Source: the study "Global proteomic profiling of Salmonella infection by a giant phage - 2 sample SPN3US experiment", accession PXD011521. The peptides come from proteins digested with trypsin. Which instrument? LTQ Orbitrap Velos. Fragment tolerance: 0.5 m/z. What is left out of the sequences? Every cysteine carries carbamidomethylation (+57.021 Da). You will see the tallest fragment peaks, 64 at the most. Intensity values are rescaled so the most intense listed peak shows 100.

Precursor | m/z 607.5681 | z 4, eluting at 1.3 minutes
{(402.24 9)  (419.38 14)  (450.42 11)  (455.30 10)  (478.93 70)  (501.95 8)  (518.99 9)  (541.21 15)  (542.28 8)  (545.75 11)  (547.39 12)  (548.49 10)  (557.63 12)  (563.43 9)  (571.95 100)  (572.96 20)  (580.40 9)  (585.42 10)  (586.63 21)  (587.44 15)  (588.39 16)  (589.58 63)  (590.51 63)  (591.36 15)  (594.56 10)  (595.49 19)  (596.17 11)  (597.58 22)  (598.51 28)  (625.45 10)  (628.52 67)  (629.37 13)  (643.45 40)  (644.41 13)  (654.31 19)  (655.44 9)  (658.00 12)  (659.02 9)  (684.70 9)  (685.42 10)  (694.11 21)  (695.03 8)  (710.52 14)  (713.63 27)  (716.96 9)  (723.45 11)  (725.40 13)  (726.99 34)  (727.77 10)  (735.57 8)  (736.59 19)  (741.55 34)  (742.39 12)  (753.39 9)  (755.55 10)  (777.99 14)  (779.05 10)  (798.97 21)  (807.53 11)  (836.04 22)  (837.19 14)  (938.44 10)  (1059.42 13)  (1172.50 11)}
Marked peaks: 571.95 y10++, 478.93 y9++, 628.52 y11++, 643.45 b12++ or b6, 713.63 y13++ or y6, 736.59 b13++, 777.99 y14++, 1059.42 b10, 1172.50 b11, 450.42 y8++, 753.39 y7-NH3
Ranked matches:
- FTPPTVTEEGIIWGEGVRPVSR (confidence 90%)
Mods: none
Molecular formula: C110H171N29O33
Share of listed intensity explained: 31%
Bonds covered: 6 of 21
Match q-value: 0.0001
Precursor neutral mass: 2426.243 Da
Order not shown by the fragments: F1-E8, E9-G10, E15-R22